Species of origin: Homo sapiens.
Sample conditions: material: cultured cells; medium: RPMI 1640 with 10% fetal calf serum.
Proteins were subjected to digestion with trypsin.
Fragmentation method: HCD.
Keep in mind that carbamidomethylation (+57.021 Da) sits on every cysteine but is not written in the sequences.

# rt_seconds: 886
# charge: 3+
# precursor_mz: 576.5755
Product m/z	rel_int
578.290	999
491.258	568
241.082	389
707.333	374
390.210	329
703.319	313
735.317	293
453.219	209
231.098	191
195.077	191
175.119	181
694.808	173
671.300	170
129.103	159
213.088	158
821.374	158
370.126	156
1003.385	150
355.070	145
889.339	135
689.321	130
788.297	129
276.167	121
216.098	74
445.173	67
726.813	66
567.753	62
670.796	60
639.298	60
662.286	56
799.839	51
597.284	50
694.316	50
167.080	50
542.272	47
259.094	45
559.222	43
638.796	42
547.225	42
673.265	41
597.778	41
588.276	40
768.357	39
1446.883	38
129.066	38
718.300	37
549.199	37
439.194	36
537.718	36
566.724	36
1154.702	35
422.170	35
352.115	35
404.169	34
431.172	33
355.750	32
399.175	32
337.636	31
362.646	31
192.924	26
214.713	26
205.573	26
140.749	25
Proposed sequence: EEEM(ox)RDTNESTNTR
Confidence: 99%
Molecular formula: C64H106N22O32S; Calculated mass: 1726.7064 Da; Mass error: -1.0 ppm; Intensity explained: 68%; Backbone bonds with an ion: 11 of 13; Observed mass: 1726.705 Da
Explained peaks: 175.119 -> y1+; 276.167 -> y2+; 390.210 -> y3+; 491.258 -> y4+; 578.290 -> y5+; 707.333 -> y6+; 821.374 -> y7+; 597.284 -> y10++; 670.796 -> y11++; 735.317 -> y12++; 799.839 -> y13++; 259.094 -> b2+; 689.321 -> y6-H2O+; 588.276 -> y10-H2O++; 638.796 -> y11-CH4SO++; 662.286 -> y11-NH3++; 703.319 -> y12-CH4SO++; 726.813 -> y12-NH3++; 241.082 -> b2-H2O+; 370.126 -> b3-H2O+; 673.265 -> b5-H2O+; 889.339 -> b7-H2O+; 445.173 -> b7-H2O++; 1003.385 -> b8-H2O+; 231.098 -> a2+; 216.098 -> TN internal; 639.298 -> y11-CH4SO++ iso1